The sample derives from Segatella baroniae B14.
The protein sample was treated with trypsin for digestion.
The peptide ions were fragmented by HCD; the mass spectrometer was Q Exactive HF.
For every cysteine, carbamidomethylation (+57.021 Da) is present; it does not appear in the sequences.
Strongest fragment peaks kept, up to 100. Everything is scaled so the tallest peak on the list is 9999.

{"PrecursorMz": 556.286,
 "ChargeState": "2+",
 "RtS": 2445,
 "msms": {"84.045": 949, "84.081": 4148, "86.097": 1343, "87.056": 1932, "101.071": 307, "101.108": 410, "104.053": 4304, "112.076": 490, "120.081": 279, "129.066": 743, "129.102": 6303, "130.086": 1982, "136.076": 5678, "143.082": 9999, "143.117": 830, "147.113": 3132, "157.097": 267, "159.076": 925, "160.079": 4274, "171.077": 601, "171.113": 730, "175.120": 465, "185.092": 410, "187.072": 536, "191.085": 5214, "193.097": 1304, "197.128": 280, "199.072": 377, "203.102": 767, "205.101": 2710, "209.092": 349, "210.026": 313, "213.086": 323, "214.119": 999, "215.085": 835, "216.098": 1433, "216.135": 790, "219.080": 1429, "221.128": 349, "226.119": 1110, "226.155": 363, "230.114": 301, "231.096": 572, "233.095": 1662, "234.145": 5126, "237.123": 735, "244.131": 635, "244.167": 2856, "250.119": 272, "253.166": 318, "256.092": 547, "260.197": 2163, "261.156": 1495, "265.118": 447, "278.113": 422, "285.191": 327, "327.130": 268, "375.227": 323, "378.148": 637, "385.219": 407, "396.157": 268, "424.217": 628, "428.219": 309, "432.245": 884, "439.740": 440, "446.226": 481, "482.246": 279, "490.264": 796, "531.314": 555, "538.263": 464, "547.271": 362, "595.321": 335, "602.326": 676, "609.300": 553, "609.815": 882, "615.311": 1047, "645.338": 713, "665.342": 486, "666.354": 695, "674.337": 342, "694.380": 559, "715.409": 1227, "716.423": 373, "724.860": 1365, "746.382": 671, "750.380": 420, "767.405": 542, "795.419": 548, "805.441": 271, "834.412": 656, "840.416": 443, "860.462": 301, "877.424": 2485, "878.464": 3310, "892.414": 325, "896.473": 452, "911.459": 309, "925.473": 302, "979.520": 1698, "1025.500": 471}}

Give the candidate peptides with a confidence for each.
TNTTYVGDLK (prob. 0.99)

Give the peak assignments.
147.113 [y1] | 260.197 [y2] | 375.227 [y3] | 432.245 [y4] | 531.314 [y5] | 694.380 [y6] | 795.419 [y7] | 896.473 [y8] | 216.098 [b2] | 129.102 [y1-H2O] | 130.086 [y1-NH3] | 878.464 [y8-H2O] | 199.072 [b2-NH3] | 84.081 [immonium K-NH3] | 86.097 [immonium L/I] | 87.056 [immonium N] | 101.108 [immonium K] | 136.076 [immonium Y]
Looks chimeric with: SMTELRDPQANYNK, 3+, precursor 556.27. Ions: 219.080 [b2] | 261.156 [y2] | 424.217 [y3] | 538.263 [y4] | 609.300 [y5] | 834.412 [y7]